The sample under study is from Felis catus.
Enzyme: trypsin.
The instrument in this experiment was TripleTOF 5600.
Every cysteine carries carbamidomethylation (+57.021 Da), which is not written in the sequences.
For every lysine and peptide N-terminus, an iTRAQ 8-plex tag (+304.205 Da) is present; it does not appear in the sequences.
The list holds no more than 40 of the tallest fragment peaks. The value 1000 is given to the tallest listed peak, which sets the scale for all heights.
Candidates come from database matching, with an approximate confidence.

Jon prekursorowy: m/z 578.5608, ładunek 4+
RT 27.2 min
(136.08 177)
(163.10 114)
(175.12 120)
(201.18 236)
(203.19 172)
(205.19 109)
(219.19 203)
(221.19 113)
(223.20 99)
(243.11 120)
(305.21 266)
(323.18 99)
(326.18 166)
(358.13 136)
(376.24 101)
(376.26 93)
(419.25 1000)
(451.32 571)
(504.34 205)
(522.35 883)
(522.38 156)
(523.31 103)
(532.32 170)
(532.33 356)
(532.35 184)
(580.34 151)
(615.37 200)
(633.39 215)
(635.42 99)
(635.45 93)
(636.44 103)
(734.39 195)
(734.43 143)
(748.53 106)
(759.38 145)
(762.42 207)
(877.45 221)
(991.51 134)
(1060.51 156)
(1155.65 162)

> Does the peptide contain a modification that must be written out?
Modifications to report: none.

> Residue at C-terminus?
It is lysine (K).

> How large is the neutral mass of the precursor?
2310.214 Da, where the mass equals 4 times (m/z − 1.00728).

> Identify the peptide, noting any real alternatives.
NLTEDNSQNQDLIAK [99%]

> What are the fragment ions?
- 451.32: y(1)
- 522.35: y(2)
- 635.45: y(3)
- 748.53: y(4)
- 419.25: b(1)
- 532.33: b(2)
- 633.39: b(3)
- 762.42: b(4)
- 877.45: b(5)
- 991.51: b(6)
- 615.37: b(3)-H2O
- 1060.51: b(7)-H2O
- 504.34: a(2)
- 734.43: a(4)
- 358.13: NQD internal

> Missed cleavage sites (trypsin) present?
Zero.

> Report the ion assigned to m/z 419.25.
The signal at m/z 419.25 is annotated b(1): the first residue (N), charge 1+.

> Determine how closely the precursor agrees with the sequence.
We calculate m/z 578.5642, so the error is -5.9 ppm.

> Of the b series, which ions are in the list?
b1, b2, b3, b4, b5 and b6.